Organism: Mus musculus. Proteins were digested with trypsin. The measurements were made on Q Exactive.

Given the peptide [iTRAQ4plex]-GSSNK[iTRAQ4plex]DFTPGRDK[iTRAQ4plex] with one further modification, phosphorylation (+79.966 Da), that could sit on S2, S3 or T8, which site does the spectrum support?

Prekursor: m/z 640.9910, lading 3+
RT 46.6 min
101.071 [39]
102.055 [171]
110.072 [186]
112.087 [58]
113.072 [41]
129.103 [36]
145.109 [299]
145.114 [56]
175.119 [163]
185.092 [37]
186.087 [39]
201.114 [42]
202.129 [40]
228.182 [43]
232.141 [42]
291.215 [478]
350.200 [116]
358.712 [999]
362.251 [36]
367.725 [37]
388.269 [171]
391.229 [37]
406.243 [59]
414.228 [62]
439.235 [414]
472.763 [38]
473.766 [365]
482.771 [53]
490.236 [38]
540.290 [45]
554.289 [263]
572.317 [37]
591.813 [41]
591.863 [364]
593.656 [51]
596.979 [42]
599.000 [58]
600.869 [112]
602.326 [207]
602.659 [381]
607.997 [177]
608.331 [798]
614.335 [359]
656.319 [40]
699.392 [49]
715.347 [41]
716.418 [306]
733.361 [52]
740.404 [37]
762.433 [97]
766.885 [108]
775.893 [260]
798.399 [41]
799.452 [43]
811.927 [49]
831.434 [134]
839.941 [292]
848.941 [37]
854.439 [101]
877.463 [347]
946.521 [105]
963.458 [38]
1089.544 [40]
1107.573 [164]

Compatible with b6^2+ at 439.235, b5 at 762.433 and b6 at 877.463: T8. Not compatible: S3. Judged by b6^2+ at 439.235, b5 at 762.433 and b6 at 877.463, the fit is to T8 and not to S2. Site = T8; peptide = [iTRAQ4plex]-GSSNK[iTRAQ4plex]DFT[Phospho]PGRDK[iTRAQ4plex].

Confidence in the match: 99%
Annotation: 112.087 immonium R-NH3, 145.109 whole tag, 202.129 b1, 291.215 y1, 350.200 y5-NH3^2+, 358.712 y5^2+, 406.243 y2, 439.235 b6^2+, 473.766 y7-H3PO4^2+, 490.236 b4, 554.289 b8-H3PO4^2+, 608.331 p-H3PO4^3+, 699.392 y5-NH3, 716.418 y5, 762.433 b5, 766.885 b12-H3PO4^2+, 799.452 y6-H3PO4, 877.463 b6, 946.521 y7-H3PO4, 1107.573 b8-H3PO4